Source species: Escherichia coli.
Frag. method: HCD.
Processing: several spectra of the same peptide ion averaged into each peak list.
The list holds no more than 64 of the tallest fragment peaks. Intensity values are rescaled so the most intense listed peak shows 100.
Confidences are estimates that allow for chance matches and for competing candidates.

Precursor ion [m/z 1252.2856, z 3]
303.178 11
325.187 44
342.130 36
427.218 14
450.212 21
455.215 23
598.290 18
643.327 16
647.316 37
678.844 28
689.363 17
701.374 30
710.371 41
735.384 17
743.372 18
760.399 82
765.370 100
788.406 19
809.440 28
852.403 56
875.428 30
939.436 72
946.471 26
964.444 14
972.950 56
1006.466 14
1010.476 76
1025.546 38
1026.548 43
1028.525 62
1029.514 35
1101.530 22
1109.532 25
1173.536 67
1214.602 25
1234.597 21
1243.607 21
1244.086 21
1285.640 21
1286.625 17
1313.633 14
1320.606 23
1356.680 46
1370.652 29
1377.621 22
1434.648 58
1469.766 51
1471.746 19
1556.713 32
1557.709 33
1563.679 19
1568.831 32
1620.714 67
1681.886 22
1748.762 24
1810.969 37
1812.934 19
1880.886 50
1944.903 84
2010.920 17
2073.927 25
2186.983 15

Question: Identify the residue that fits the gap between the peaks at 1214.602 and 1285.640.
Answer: A gap of 71.038 fits alanine (A), residue mass 71.037.

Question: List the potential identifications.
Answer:
* IFKNDAAPEDIAAIVIEPVQGEGGFYASSPAFM[Oxidation]QR [high]

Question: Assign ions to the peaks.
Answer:
303.178,y(2)
325.187,PVQ internal
342.130,PED internal
450.212,y(3)
455.215,PEDI internal
643.327,b(12)++
678.844,b(13)++
689.363,b(6)
701.374,y(6)-CH4SO
735.384,b(14)++
743.372,b(7)-NH3
760.399,b(7)
765.370,y(6)
788.406,y(7)-CH4SO
852.403,y(7)
875.428,y(8)-CH4SO
939.436,y(8)
946.471,y(9)-CH4SO
964.444,y(18)-NH3++
972.950,y(18)++
1010.476,y(9)
1101.530,b(10)
1109.532,y(10)-CH4SO
1173.536,y(10)
1214.602,b(11)
1285.640,b(12)
1286.625,b(12) isotope
1313.633,y(12)-CH4SO
1320.606,y(11)
1356.680,b(13)
1370.652,y(13)-CH4SO
1377.621,y(12)
1434.648,y(13)
1469.766,b(14)
1556.713,y(15)-CH4SO
1557.709,y(15)-CH4SO isotope
1563.679,y(14)
1568.831,b(15)
1620.714,y(15)
1748.762,y(16)
1810.969,b(17)
1880.886,y(18)-CH4SO
1944.903,y(18)
2073.927,y(19)

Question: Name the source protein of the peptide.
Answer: 4-aminobutyrate aminotransferase GabT (gabT, P22256), residues 190 to 224.

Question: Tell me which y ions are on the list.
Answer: y2, y3, y6, y7, y8, y9, y10, y11, y12, y13, y14, y15, y16, y18 and y19.

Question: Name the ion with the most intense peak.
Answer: The peak at m/z 765.370 is assigned to y(6), which represents the last 6 residues (PAFMQR), charge 1+.

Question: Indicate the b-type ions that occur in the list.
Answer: b6, b7, b10, b11, b12, b13, b14, b15 and b17.